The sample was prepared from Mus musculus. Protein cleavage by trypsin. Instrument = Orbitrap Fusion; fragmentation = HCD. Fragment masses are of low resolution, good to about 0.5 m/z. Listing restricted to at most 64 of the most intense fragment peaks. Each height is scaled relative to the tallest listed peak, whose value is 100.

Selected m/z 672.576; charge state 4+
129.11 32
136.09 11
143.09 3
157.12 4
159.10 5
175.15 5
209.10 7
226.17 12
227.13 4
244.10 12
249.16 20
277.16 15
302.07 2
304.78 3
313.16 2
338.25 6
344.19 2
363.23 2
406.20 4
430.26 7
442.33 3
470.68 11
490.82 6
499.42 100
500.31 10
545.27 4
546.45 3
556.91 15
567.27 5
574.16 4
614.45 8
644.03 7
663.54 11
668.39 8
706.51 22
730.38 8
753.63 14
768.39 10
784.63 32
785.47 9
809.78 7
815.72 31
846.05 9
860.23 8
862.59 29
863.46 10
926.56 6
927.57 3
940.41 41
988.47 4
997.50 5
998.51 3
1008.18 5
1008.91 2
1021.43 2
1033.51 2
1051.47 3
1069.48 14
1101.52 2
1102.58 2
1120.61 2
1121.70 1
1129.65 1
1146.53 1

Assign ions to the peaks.
175.15 (y1 +R); 304.78 (y4^2+ +NYR); 997.50 (y7 +PYE); 499.42 (y7^2+); 556.91 (y8^2+ +D); 614.45 (y9^2+ +D); 706.51 (y11^2+ +AL); 784.63 (y13^2+ +GV); 862.59 (y15^2+ +GV); 926.56 (y16^2+ +K); 1008.18 (y17^2+ +Y); 753.63 (y19^3+ +DQ); 815.72 (y20^3+ +W); 244.10 (b2 +DK); 430.26 (b3 +W); 545.27 (b4 +D); 1021.43 (b8); 1120.61 (b9 +V); 846.05 (b15^2+); 157.12 (y1-H2O); 313.16 (y2-H2O); 226.17 (b2-H2O); 136.09 (imm. Y); 159.10 (imm. W); 998.51 (y7 13C); 1121.70 (b9 13C)

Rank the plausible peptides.
DKWDQYKGVGVALDDPYENYRR [very high, 99%]

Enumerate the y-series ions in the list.
y1, y4, y7, y8, y9, y11, y13, y15, y16, y17, y19 and y20.